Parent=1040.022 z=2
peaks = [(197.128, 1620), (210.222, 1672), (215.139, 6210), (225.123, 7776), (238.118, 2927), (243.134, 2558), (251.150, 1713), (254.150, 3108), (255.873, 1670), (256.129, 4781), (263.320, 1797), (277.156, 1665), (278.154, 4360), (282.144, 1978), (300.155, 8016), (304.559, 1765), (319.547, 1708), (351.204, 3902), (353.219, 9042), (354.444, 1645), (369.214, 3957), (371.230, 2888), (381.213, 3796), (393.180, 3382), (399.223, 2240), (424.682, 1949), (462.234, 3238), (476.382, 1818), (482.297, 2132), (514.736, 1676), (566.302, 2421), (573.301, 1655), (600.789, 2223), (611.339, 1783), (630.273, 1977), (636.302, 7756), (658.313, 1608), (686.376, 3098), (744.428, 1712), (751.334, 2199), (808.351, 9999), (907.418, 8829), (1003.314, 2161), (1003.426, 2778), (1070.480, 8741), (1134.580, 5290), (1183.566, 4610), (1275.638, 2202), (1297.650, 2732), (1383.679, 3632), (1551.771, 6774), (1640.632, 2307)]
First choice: ELGVEPASILYVGDSGVDMK
Conf.: 99%
Mods: none
Chemical formula: C91H147N21O32S
Monoisotopic mass: 2078.0242 Da
Matched intensity: 61%
Cleavages seen: 13 of 19
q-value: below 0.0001
Protein match: phosphoglycolate phosphatase (gph, Q8KE05)
Position in protein: 163-182
Protein's organism: Chlorobaculum tepidum
Observed mass: 2078.029 Da
Ions assigned:
215.139  a2
225.123  b2-H2O
238.118  internal PAS-H2O
243.134  b2
256.129  internal PAS
277.156  internal LY
278.154  y2
282.144  b3-H2O
300.155  b3
369.214  internal PASI
371.230  a4
381.213  b4-H2O
393.180  y3
399.223  b4
482.297  internal PASIL
636.302  y6
751.334  y7
808.351  y8
907.418  y9
1070.480  y10
1183.566  y11
1383.679  y13
1551.771  y15

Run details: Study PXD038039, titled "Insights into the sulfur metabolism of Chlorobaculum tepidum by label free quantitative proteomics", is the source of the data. The sample was obtained from Chlorobaculum tepidum TLS. Conditions of this sample: material: whole cell lysate; time: 20 hours post incubation. The enzyme used for digestion was trypsin. Peptides were fragmented with HCD.